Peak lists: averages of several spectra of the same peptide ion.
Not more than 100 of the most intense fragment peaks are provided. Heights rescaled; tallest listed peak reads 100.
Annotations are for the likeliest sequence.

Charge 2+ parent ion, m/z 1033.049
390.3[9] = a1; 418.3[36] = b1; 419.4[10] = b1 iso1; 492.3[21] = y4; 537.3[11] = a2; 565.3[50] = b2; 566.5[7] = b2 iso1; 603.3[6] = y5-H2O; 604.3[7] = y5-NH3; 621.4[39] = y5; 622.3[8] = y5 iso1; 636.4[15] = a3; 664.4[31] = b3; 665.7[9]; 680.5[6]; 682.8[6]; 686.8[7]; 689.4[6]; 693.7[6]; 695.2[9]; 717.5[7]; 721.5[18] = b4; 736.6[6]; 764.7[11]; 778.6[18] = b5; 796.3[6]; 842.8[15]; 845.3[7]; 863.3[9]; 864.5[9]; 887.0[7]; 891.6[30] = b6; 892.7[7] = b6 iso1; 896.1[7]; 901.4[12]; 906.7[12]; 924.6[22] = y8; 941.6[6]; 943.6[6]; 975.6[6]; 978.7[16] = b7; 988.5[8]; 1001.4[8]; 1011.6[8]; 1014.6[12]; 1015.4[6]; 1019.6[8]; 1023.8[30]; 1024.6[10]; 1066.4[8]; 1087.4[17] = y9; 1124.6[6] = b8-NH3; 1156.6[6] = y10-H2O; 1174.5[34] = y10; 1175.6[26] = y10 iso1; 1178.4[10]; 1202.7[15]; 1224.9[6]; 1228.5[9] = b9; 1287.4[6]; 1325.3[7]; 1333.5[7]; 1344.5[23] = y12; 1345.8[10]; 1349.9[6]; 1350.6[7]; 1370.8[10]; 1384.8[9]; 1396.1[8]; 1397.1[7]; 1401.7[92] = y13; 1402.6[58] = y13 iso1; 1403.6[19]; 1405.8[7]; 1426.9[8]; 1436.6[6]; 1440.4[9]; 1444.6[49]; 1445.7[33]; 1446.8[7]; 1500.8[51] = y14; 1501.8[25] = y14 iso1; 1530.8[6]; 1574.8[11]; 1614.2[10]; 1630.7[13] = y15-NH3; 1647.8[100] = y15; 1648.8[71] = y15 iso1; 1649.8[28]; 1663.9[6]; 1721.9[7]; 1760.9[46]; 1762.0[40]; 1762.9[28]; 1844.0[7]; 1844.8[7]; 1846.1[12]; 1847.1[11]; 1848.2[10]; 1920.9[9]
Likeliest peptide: [iTRAQ8plex]-IFVGGISYSTDEFGLR
Posterior probability: 0.99
PTMs: an iTRAQ 8-plex tag on the N-terminus | Share of listed intensity explained: 54% | Backbone bonds with an ion: 11 of 15 | Protein's organism: Arabidopsis thaliana

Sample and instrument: Source organism: Arabidopsis thaliana. Fragmentation was carried out by CID. Fragment m/z values are accurate only to about 0.5.